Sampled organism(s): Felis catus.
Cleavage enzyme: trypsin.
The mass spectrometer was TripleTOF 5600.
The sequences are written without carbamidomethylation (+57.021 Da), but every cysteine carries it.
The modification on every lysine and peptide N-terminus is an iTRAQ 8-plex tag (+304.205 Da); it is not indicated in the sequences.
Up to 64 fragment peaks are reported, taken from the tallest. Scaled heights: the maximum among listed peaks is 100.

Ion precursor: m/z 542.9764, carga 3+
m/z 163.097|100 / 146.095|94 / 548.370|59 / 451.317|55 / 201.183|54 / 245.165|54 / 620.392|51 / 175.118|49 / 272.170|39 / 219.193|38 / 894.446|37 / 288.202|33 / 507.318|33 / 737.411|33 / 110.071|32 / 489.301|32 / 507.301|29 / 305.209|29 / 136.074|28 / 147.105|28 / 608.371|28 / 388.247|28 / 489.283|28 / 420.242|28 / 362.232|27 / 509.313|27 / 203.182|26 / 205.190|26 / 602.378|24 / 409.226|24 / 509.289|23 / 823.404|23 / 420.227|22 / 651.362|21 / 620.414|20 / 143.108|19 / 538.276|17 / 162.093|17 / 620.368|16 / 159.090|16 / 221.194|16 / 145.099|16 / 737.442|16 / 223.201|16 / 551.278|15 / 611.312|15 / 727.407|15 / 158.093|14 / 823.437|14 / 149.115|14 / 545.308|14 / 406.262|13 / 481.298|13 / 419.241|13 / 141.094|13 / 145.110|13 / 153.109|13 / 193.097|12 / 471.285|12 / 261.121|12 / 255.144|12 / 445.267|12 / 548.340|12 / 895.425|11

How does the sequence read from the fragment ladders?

Precursor record: m/z 542.9764 | charge 3+ | neutral mass 1625.907 Da.

y-ion series, C-terminus onward, starting at 19.018 (water plus a proton):
y1 175.118: +156.100 = R
y2 272.170: +97.052 = P
y3 409.226: +137.056 = H
y4 538.276: +129.050 = E
y5 651.362: +113.086 = L/I
y7 823.404: +172.042 = possibly D + G (order not shown)
y8 894.446: +71.042 = A
Delta mass, final y ion to intact peptide (MH+): 732.47 = a stretch of undetermined residues

b series read N-terminus first; origin at a proton (1.007):
b1 406.262: +405.255 = T with the terminal +304.21
b2 507.301: +101.039 = T
b3 620.392: +113.091 = L/I

b 620.392 plus y 894.446 differs from the neutral mass plus two protons by 113.08 = L/I

These singly charged ions give only part of the sequence: TTLLA<gap 172.042>LEHPR. L is written for L/I.

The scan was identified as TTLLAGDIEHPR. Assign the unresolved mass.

172.042 Da is GD, whose residues add up to 172.048.
Peptide mass: 1625.904 Da (calculated).

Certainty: 99%
Fragment assignments:
mz,ion
175.12,y1
272.17,y2
409.23,y3
538.28,y4
651.36,y5
823.40,y7
894.45,y8
406.26,b1
507.30,b2
620.39,b3
158.09,y1-NH3
255.14,y2-NH3
489.30,b2-H2O
602.38,b3-H2O
110.07,immonium H